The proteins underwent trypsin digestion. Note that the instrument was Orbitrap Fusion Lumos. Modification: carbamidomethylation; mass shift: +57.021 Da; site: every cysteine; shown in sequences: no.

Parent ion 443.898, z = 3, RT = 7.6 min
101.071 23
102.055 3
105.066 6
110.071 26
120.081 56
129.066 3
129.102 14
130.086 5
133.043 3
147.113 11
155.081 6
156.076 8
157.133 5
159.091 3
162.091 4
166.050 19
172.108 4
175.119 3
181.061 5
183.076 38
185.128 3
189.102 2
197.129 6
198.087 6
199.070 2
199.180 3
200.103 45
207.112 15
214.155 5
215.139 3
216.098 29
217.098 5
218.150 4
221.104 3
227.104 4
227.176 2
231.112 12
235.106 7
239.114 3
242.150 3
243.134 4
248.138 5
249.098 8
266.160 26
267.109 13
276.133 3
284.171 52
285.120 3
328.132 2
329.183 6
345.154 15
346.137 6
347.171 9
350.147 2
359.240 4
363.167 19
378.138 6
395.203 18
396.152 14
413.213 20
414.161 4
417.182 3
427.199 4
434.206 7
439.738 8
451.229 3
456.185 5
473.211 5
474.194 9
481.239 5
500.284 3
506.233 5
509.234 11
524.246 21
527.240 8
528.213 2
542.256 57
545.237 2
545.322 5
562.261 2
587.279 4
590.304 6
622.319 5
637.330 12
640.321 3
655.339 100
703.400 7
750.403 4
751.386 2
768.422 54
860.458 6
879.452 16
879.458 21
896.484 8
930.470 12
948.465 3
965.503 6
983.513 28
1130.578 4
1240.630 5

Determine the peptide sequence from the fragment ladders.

Converting the precursor at m/z 443.898 (3+) to neutral mass gives 1328.672 Da.

y ladder as read from the C-terminus, with water plus a proton (19.018) as the base:
y1 147.113: +128.095 = K
y2 284.171: +137.058 = H
y3 413.213: +129.042 = E
y4 542.256: +129.043 = E
y5 655.339: +113.083 = L/I
y6 768.422: +113.083 = L/I
y7 896.484: +128.062 = Q
y8 983.513: +87.029 = S
y9 1130.578: +147.065 = F
Difference between MH+ and the last y ion: 199.10 = maybe A + Q; order not shown

The b ladder begins at 1.007 (a proton) and is read from the N-terminus:
b2 200.103: +199.096 = maybe A + Q; order not shown
b3 347.171: +147.068 = F
b4 434.206: +87.035 = S
b5 562.261: +128.055 = Q

Putting the steps together: <gap 199.096>FSQLLEEHK. This is not a full sequence. L is written for L/I.

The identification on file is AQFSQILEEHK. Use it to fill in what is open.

Gap 199.096 -> AQ (199.096)
Calculated mass 1328.672 Da; observed 1328.672 Da.

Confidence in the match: 99%
Peak assignments: y(1) 147.113, y(2) 284.171, y(3) 413.213, y(3)²⁺ 207.112, y(4) 542.256, y(5) 655.339, y(6) 768.422, y(7) 896.484, y(8) 983.513, y(9) 1130.578, b(2) 200.103, b(3) 347.171, b(4) 434.206, b(5) 562.261, y(1)-H2O 129.102, y(1)-NH3 130.086, y(2)-H2O 266.160, y(3)-H2O 395.203, y(4)-H2O 524.246, y(5)-H2O 637.330, y(7)-NH3 879.458, y(7)-H2O²⁺ 439.738, y(8)-H2O 965.503, y(10)-H2O 1240.630, b(2)-NH3 183.076, b(5)-NH3 545.237, a(2) 172.108, int(SQ-H2O) 198.087, int(IL-CO) 199.180, int(QI-CO) 214.155, int(LE-CO) 215.139, int(SQ) 216.098, int(FS-H2O) 217.098, int(IL) 227.176, int(FS) 235.106, int(EH-CO) 239.114, int(QI) 242.150, int(LE) 243.134, int(QF-CO) 248.138, int(EH-H2O) 249.098, int(EH) 267.109, int(QF) 276.133, int(SQI) 329.183, int(QFS-H2O) 345.154, int(QFS) 363.167, int(EEH-H2O) 378.138, int(EEH) 396.152, int(LEEH) 509.234, imm Q 101.071, imm E 102.055, imm H 110.071, imm F 120.081